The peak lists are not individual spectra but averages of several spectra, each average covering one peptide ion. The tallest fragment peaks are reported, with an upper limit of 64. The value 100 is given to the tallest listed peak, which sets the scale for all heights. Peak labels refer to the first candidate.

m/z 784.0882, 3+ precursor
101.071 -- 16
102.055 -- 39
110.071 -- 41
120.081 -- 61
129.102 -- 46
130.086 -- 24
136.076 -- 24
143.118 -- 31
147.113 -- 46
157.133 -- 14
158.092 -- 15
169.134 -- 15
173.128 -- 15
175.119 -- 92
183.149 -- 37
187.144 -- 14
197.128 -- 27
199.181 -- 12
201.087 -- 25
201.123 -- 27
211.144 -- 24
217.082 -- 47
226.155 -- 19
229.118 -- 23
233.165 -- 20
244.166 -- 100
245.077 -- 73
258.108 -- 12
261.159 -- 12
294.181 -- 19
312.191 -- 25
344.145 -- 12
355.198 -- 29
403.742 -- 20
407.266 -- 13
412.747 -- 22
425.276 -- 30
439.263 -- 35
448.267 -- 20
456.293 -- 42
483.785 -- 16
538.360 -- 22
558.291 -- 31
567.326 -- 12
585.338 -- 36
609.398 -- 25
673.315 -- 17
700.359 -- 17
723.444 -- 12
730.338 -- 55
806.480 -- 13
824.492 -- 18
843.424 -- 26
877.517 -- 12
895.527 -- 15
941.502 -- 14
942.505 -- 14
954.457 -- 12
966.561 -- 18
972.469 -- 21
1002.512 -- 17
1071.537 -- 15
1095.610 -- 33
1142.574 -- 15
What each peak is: 101.071 -> Q immonium; 102.055 -> E immonium; 129.102 -> y(1)-18; 130.086 -> y(1)-17; 147.113 -> y(1); 183.149 -> a(2); 201.087 -> internal AE; 201.123 -> internal VE-28; 211.144 -> b(2); 226.155 -> y(2)-18; 229.118 -> internal VE; 244.166 -> y(2); 258.108 -> internal QE; 294.181 -> b(3)-18; 312.191 -> b(3); 355.198 -> y(3)-18; 407.266 -> b(4)-18; 425.276 -> b(4); 538.360 -> b(5); 558.291 -> y(5); 609.398 -> b(6); 673.315 -> y(6); 723.444 -> b(7); 730.338 -> y(7); 806.480 -> b(8)-18; 824.492 -> b(8); 843.424 -> y(8); 877.517 -> b(9)-18; 895.527 -> b(9); 954.457 -> y(9)-18; 966.561 -> b(10); 972.469 -> y(9); 1071.537 -> y(10); 1095.610 -> b(11); 1142.574 -> y(11)
Sequence: PITLLANTAAEIAVELGN(deam)GQEPK
Est. probability: 99%
Mods: deamidation on N18
Theoretical neutral mass: 2349.2428 Da
Intensity explained: 54%
Cleavages seen: 19 of 22
Organism: Escherichia coli
Residues whose order the peaks leave open: P1-I2, G19-E21

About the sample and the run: The sample comes from Escherichia coli. The method of fragmentation was HCD.